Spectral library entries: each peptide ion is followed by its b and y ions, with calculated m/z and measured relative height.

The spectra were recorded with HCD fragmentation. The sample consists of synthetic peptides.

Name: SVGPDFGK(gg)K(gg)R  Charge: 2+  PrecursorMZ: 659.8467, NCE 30
175.119 / 5 "y1" | 187.108 / 6 "b2" | 244.129 / 3 "b3" | 417.257 / 6 "y2" | 432.246 / 6 "y5^2" | 456.209 / 1 "b5" | 489.759 / 2 "y6^2" | 538.286 / 43 "y7^2" | 566.797 / 100 "y8^2" | 616.331 / 5 "y9^2"
659.395 / 8 "y3" | 716.416 / 25 "y4" | 863.485 / 16 "y5" | 978.512 / 10 "y6" | 1075.564 / 7 "y7" | 1132.586 / 19 "y8" | 1144.575 / 1 "b9"

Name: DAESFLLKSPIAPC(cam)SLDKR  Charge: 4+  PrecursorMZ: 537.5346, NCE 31
152.111 / 2 "y2^2" | 175.119 / 9 "y1" | 187.071 / 44 "b2" | 303.214 / 47 "y2" | 309.682 / 2 "y5^2" | 316.114 / 7 "b3" | 386.210 / 10 "y10^3" | 389.697 / 4 "y6^2" | 403.146 / 2 "b4" | 415.220 / 1 "y11^3"
418.241 / 4 "y3" | 438.224 / 100 "y7^2" | 457.919 / 4 "y12^3" | 473.742 / 33 "y8^2" | 495.613 / 2 "y13^3" | 530.284 / 4 "y9^2" | 531.325 / 4 "y4" | 533.308 / 5 "y14^3" | 550.214 / 1 "b5" | 578.811 / 21 "y10^2"
582.331 / 7 "y15^3" | 611.341 / 14 "y16^3" | 618.357 / 20 "y5" | 622.327 / 18 "y11^2" | 654.356 / 14 "y17^3" | 663.298 / 1 "b6" | 686.374 / 13 "y12^2" | 742.916 / 13 "y13^2" | 776.383 / 2 "b7" | 778.388 / 16 "y6"
799.458 / 7 "y14^2" | 872.993 / 2 "y15^2" | 875.440 / 69 "y7" | 916.509 / 1 "y16^2" | 946.477 / 15 "y8" | 991.509 / 2 "b9" | 1059.562 / 2 "y9" | 1156.614 / 3 "y10" | 1243.646 / 2 "y11"

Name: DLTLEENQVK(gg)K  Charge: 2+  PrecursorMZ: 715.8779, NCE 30
147.113 / 18 "y1" | 229.118 / 50 "b2" | 330.166 / 54 "b3" | 389.251 / 48 "y2" | 443.250 / 6 "b4" | 488.319 / 19 "y3" | 494.757 / 4 "y7^2" | 551.299 / 12 "y8^2" | 572.293 / 5 "b5" | 601.822 / 22 "y9^2"
616.378 / 10 "y4" | 701.335 / 3 "b6" | 730.421 / 33 "y5" | 859.463 / 58 "y6" | 943.437 / 5 "b8" | 988.506 / 100 "y7" | 1042.505 / 4 "b9" | 1101.590 / 47 "y8" | 1202.638 / 25 "y9" | 1284.643 / 3 "b10"

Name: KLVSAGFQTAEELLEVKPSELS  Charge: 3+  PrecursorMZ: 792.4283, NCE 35
106.050 / 50 "y1" | 219.134 / 74 "y2" | 242.186 / 21 "b2" | 341.255 / 26 "b3" | 466.764 / 15 "b9^2" | 499.324 / 21 "b5" | 532.261 / 100 "y5" | 556.345 / 18 "b6" | 566.803 / 21 "b11^2" | 631.325 / 24 "b12^2"
660.356 / 71 "y6" | 703.414 / 24 "b7" | 759.425 / 50 "y7" | 831.472 / 35 "b8" | 888.467 / 56 "y8" | 932.520 / 32 "b9" | 1001.551 / 41 "y9" | 1003.557 / 26 "b10" | 1132.600 / 29 "b11" | 1261.642 / 41 "b12"
1374.726 / 21 "b13"

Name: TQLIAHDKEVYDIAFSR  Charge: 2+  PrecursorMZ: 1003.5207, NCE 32
175.119 / 10 "y1" | 230.114 / 88 "b2" | 262.151 / 5 "y2" | 343.198 / 100 "b3" | 409.219 / 4 "y3" | 456.282 / 20 "b4" | 480.257 / 13 "y4" | 527.319 / 11 "b5" | 593.341 / 74 "y5" | 664.378 / 19 "b6"
708.367 / 13 "y6" | 740.365 / 52 "y12^2" | 775.884 / 66 "y13^2" | 779.405 / 34 "b7" | 832.426 / 47 "y14^2" | 871.431 / 22 "y7" | 888.968 / 53 "y15^2" | 907.500 / 10 "b8" | 952.997 / 4 "y16^2" | 970.499 / 26 "y8"
1099.542 / 33 "y9" | 1135.611 / 11 "b10" | 1227.637 / 61 "y10" | 1342.664 / 64 "y11" | 1413.701 / 20 "b12" | 1479.723 / 49 "y12" | 1550.760 / 45 "y13" | 1597.822 / 3 "b14" | 1663.844 / 8 "y14"

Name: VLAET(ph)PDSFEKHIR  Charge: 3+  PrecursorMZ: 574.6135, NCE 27
175.119 / 3 "y1" | 213.160 / 25 "b2" | 284.197 / 3 "b3" | 288.203 / 2 "y2" | 425.262 / 3 "y3" | 458.754 / 5 "y7^2" | 553.357 / 3 "y4" | 564.793 / 29 "y9^2" | 655.300 / 5 "y10^2" | 682.399 / 2 "y5"
719.822 / 7 "y11^2" | 755.340 / 100 "y12^2" | 811.882 / 23 "y13^2" | 829.468 / 2 "y6" | 916.500 / 5 "y7" | 1128.580 / 6 "y9"

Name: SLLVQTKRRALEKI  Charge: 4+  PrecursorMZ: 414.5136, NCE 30
132.102 / 13 "y1" | 201.123 / 17 "b2" | 260.197 / 2 "y2" | 414.926 / 5 "y10^3" | 447.949 / 30 "y11^3" | 485.644 / 100 "y12^3" | 523.338 / 4 "y13^3" | 557.856 / 4 "y9^2" | 621.886 / 32 "y10^2" | 671.420 / 74 "y11^2"
698.425 / 2 "b12^2" | 727.962 / 4 "y12^2"

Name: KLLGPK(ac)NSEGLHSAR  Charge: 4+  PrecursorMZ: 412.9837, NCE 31
175.119 / 18 "y1" | 235.627 / 49 "y4^2" | 242.186 / 8 "b2" | 246.156 / 14 "y2" | 292.169 / 8 "y5^2" | 320.680 / 33 "y6^2" | 333.188 / 78 "y3" | 355.270 / 25 "b3" | 385.201 / 18 "y7^2" | 412.292 / 51 "b4"
413.214 / 28 "y11^3" | 428.717 / 54 "y8^2" | 432.221 / 13 "y12^3" | 470.247 / 100 "y4" | 485.739 / 35 "y9^2" | 509.345 / 16 "b5" | 570.791 / 10 "y10^2" | 583.331 / 18 "y5" | 619.318 / 5 "y11^2" | 640.353 / 79 "y6"
679.450 / 8 "b6" | 769.395 / 28 "y7" | 856.427 / 13 "y8" | 970.470 / 6 "y9"